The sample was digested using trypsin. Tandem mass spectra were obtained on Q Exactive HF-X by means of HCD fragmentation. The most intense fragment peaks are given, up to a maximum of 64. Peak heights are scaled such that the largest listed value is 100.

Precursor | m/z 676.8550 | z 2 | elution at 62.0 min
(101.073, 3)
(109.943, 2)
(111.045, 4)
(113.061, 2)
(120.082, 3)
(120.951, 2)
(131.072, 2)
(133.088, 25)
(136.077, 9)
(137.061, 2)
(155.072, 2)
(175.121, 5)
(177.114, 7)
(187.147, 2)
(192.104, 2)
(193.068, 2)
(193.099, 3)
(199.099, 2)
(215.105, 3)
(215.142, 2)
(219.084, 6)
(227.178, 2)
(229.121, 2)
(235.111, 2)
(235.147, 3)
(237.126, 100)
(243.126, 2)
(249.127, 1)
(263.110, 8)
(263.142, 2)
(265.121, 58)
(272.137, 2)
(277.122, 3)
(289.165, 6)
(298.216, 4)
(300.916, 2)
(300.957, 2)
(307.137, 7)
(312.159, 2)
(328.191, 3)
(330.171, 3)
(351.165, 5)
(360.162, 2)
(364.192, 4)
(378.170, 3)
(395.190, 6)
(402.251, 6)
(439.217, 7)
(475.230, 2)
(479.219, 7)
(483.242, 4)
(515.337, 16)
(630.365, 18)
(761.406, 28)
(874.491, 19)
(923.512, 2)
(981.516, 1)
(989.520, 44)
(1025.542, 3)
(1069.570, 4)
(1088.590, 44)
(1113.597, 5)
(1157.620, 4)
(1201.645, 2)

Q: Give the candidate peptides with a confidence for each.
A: TYVDLMDLLNR (confidence 99%)

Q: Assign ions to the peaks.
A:
237.126	a2
265.121	b2
1088.590	y9
989.520	y8
761.406	y6
874.491	y7
630.365	y5
515.337	y4
136.077	Imm-Y
479.219	b4
402.251	y3
289.165	y2
175.121	y1
364.192	b3
235.147	int. YV-CO
328.191	int. VDL
215.105	int. VD
378.170	int. YVD
263.142	int. YV
272.137	y2-NH3
360.162	int. DLM
227.178	int. LL
229.121	int. DL

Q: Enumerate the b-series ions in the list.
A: b2, b3 and b4.

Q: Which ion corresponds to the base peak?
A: m/z 237.126 is labelled a2, which refers to the first 2 residues (TY), charge 1+, minus CO.